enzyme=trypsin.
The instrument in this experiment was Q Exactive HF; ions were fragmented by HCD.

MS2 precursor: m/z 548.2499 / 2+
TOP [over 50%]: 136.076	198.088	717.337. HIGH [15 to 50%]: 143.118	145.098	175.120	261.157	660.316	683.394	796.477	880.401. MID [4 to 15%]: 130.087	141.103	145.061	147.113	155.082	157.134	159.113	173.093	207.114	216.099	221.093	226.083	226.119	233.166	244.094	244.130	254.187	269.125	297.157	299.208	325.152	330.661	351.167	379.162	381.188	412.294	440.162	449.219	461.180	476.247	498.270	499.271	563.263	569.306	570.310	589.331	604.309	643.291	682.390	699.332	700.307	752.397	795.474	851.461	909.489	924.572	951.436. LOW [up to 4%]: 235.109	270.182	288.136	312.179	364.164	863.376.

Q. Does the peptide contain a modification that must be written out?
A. Yes. What should be reported: carbamylation on the N-terminus.

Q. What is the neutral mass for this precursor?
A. Evaluating 2 × (m/z − 1.00728) gives 1094.485 Da.

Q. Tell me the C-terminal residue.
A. K, lysine.

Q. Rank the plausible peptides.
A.
- [+43.0058]-TAYGPNGMNK (90%)

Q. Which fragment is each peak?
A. 130.087 = y1-NH3, 136.076 = immonium Y, 145.061 = b1, 147.113 = y1, 155.082 = internal-GP, 198.088 = b2-H2O, 207.114 = internal-AY-CO, 216.099 = b2, 221.093 = internal-YG, 235.109 = internal-AY, 244.130 = y2-NH3, 261.157 = y2, 269.125 = internal-GPN, 330.661 = y6^2+, 351.167 = a3, 379.162 = b3, 449.219 = y4, 563.263 = y5, 643.291 = y6-NH3, 660.316 = y6, 700.307 = y7-NH3, 717.337 = y7, 863.376 = y8-NH3, 880.401 = y8, 951.436 = y9

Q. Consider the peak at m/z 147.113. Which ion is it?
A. The peak at m/z 147.113 belongs to y1, i.e. the last residue (K), charge 1+.